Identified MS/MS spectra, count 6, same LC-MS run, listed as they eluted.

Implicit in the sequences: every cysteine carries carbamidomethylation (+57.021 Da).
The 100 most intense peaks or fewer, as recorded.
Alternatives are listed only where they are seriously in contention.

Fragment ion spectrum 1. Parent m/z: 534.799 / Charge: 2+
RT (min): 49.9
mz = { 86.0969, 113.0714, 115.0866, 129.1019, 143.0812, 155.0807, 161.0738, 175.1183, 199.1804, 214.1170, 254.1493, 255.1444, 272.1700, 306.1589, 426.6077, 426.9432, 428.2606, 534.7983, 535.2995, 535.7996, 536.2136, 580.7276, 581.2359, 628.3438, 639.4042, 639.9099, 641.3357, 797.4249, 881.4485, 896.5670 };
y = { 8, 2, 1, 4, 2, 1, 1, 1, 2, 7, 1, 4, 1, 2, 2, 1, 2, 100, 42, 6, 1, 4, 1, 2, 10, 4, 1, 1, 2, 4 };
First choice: GRNLAEGVPR 90%
Mods: none
Molecular formula: C44H77N17O14
Matched intensity: 78%
Source protein: Cell shape-determining protein MreB (mreB, Q88PB7)
Location: 263-272
What each peak is: 86.0969 -> L/I immonium, 175.1183 -> y1, 254.1493 -> internal GVP, 255.1444 -> y2-NH3, 272.1700 -> y2, 306.1589 -> y6-NH3²⁺, 428.2606 -> y4, 534.7983 -> precursor²⁺, 535.2995 -> precursor²⁺ iso1, 535.7996 -> precursor²⁺ iso2, 628.3438 -> y6, 641.3357 -> b6, 797.4249 -> b8

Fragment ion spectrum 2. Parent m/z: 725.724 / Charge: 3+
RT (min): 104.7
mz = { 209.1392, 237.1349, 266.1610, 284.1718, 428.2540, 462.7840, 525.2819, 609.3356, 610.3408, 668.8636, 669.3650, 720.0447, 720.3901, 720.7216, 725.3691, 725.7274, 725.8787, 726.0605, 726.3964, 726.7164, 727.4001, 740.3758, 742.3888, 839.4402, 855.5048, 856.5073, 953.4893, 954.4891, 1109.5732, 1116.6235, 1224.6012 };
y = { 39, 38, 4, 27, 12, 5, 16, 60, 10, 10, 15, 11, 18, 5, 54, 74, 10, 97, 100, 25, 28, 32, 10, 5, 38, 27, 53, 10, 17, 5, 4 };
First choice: RPVGDKLSVNGVNVMPEVHK 90%
Mods: none
Molecular formula: C94H159N29O28S
Matched intensity: 67%
What each peak is: 237.1349 -> b2-NH3, 266.1610 -> y2-H2O, 284.1718 -> y2, 525.2819 -> b5, 609.3356 -> y5, 610.3408 -> y5 iso1, 668.8636 -> b13²⁺, 669.3650 -> b13²⁺ iso1, 720.0447 -> precursor-NH3³⁺, 725.7274 -> precursor³⁺, 726.0605 -> precursor³⁺ iso1, 726.3964 -> precursor³⁺ iso2, 740.3758 -> y6, 839.4402 -> y7, 953.4893 -> y8, 954.4891 -> y8 iso1, 1109.5732 -> y10

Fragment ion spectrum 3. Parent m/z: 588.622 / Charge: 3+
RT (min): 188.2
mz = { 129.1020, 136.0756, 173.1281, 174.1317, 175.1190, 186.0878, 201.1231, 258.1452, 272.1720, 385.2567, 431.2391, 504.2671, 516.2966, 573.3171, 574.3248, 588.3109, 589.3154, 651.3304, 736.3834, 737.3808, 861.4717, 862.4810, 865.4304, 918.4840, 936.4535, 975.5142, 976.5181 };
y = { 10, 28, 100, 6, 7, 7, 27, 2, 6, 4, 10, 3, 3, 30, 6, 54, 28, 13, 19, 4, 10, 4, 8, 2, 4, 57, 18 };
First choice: GQGQGWLTAEYGMLPR 99%
Mods: none
Molecular formula: C78H118N22O23S
Matched intensity: 27%
Source protein: Ribonuclease PH (rph, Q88C89)
Location: 54-69
What each peak is: 136.0756 -> Y immonium, 175.1190 -> y1, 186.0878 -> b2, 272.1720 -> y2, 385.2567 -> y3, 516.2966 -> y4, 573.3171 -> y5, 574.3248 -> y5 iso1, 736.3834 -> y6, 737.3808 -> y6 iso1, 865.4304 -> y7, 936.4535 -> y8

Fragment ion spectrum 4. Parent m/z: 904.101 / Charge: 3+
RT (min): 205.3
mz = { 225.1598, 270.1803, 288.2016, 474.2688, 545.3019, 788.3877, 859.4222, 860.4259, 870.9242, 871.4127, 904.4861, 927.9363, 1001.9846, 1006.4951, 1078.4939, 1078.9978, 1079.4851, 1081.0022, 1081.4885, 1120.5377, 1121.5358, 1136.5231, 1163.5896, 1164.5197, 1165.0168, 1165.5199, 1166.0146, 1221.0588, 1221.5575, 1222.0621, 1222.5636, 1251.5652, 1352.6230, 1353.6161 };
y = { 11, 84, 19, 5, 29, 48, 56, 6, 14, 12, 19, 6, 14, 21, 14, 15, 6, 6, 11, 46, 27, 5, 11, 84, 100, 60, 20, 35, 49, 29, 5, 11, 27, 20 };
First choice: LGVLGDWDNPYKTMNFANEAGEIR 99%
Mods: none
Molecular formula: C120H180N32O38S
Matched intensity: 90%
Source protein: Isoleucine--tRNA ligase (ileS, Q88Q92)
Location: 141-164
What each peak is: 270.1803 -> b3, 288.2016 -> y2, 474.2688 -> y4, 545.3019 -> y5, 788.3877 -> y7, 859.4222 -> y8, 860.4259 -> y8 iso1, 870.9242 -> y15²⁺, 927.9363 -> y16²⁺, 1006.4951 -> y9, 1078.4939 -> y18²⁺, 1078.9978 -> y18²⁺ iso1, 1120.5377 -> y10, 1121.5358 -> y10 iso1, 1164.5197 -> y20²⁺, 1165.0168 -> y20²⁺ iso1, 1165.5199 -> y20²⁺ iso2, 1166.0146 -> y20²⁺ iso3, 1221.0588 -> y21²⁺, 1221.5575 -> y21²⁺ iso1, 1222.0621 -> y21²⁺ iso2, 1222.5636 -> y21²⁺ iso3, 1251.5652 -> y11, 1352.6230 -> y12, 1353.6161 -> y12 iso1

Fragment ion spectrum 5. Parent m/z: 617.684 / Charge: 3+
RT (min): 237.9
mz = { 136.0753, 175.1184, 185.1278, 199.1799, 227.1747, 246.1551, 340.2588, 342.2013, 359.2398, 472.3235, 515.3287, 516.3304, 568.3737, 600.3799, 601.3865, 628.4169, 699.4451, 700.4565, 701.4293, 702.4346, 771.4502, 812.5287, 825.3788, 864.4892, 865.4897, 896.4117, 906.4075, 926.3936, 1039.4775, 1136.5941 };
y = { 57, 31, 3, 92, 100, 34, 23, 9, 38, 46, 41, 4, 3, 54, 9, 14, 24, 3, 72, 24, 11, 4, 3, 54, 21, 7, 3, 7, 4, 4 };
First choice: ILILDFGSQYTQLIAR 99%
Mods: none
Molecular formula: C86H139N21O24
Matched intensity: 84%
Source protein: GMP synthase [glutamine-hydrolyzing] (guaA, Q88P21)
Location: 10-25
What each peak is: 136.0753 -> Y immonium, 175.1184 -> y1, 185.1278 -> internal IA, 199.1799 -> a2, 227.1747 -> b2, 246.1551 -> y2, 340.2588 -> b3, 342.2013 -> internal ILD, 359.2398 -> y3, 472.3235 -> y4, 568.3737 -> b5, 600.3799 -> y5, 601.3865 -> y5 iso1, 701.4293 -> y6, 702.4346 -> y6 iso1, 864.4892 -> y7, 865.4897 -> y7 iso1, 1136.5941 -> y10

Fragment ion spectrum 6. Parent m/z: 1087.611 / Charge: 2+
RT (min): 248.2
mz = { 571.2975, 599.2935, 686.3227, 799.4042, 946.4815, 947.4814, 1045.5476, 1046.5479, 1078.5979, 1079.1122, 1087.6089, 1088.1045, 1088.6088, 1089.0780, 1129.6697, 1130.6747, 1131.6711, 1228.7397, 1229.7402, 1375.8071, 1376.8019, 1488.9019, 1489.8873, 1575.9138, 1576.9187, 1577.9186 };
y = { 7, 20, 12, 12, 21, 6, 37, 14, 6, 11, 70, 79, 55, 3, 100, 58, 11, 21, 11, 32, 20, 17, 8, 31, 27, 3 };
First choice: FSGVAHSLFVPVGAILGIYAR 90%
Mods: none
Molecular formula: C104H160N26O25
Matched intensity: 98%
Source protein: ClpXP protease specificity-enhancing factor (sspB, Q88N91)
Location: 81-101
What each peak is: 571.2975 -> a6, 599.2935 -> b6, 686.3227 -> b7, 799.4042 -> b8, 946.4815 -> b9, 947.4814 -> b9 iso1, 1045.5476 -> b10, 1046.5479 -> b10 iso1, 1078.5979 -> precursor-H2O²⁺, 1079.1122 -> precursor-NH3²⁺, 1087.6089 -> precursor²⁺, 1088.1045 -> precursor²⁺ iso1, 1088.6088 -> precursor²⁺ iso2, 1129.6697 -> y11, 1130.6747 -> y11 iso1, 1131.6711 -> y11 iso2, 1228.7397 -> y12, 1229.7402 -> y12 iso1, 1375.8071 -> y13, 1376.8019 -> y13 iso1, 1488.9019 -> y14, 1575.9138 -> y15, 1576.9187 -> y15 iso1, 1577.9186 -> y15 iso2

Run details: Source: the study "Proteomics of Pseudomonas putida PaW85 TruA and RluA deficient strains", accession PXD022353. The sample was obtained from Pseudomonas putida KT2440. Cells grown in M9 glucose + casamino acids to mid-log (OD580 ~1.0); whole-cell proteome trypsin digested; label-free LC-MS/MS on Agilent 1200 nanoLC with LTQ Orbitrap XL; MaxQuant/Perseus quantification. Conditions of this sample: strain: PaW85 (KT2440 isogenic); material: whole cells; genotype: wild type; medium: M9 glucose + casamino acids; time: mid-log phase. Peptides were generated by digestion with trypsin. What were the spectra measured on? LTQ Orbitrap XL.